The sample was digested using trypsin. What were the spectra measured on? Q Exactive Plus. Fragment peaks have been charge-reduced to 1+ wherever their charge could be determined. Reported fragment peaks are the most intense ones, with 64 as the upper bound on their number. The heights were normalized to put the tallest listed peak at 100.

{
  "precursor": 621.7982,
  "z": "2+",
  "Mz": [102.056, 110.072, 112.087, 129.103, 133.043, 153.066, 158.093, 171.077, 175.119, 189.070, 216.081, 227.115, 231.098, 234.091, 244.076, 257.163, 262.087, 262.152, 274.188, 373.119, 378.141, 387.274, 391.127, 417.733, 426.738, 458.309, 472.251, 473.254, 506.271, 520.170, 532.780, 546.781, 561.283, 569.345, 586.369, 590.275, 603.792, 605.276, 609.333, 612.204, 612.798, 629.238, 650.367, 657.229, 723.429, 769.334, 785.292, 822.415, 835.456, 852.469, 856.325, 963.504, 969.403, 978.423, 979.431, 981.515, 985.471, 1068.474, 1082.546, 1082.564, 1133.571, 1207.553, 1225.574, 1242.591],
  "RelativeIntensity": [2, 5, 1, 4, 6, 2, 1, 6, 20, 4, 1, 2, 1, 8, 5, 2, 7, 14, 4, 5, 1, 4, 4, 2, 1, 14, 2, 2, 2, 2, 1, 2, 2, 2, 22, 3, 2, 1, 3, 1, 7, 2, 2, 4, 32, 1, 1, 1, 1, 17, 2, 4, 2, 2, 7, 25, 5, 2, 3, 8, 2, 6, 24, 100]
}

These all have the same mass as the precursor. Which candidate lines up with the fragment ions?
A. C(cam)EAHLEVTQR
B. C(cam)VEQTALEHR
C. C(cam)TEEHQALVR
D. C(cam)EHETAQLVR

Pick C, C(cam)TEEHQALVR.

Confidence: 0.99
Ions assigned: 102.06 imm. E; 110.07 imm. H; 112.09 imm. R-NH3; 133.04 a1; 158.09 y1-NH3; 175.12 y1; 231.10 int TE; 234.09 a2; 244.08 b2-H2O; 257.16 y2-NH3; 262.09 b2; 274.19 y2; 373.12 b3-H2O; 387.27 y3; 391.13 b3; 417.73 y7-H2O++; 426.74 y7++; 458.31 y4; 520.17 b4; 532.78 y9-H2O++; 569.35 y5-NH3; 586.37 y5; 612.80 prec-H2O++; 629.24 a5; 657.23 b5; 723.43 y6; 785.29 b6; 835.46 y7-NH3; 852.47 y7; 856.33 b7; 963.50 y8-H2O; 969.40 b8; 981.52 y8; 1068.47 b9; 1082.56 y9; 1242.59 prec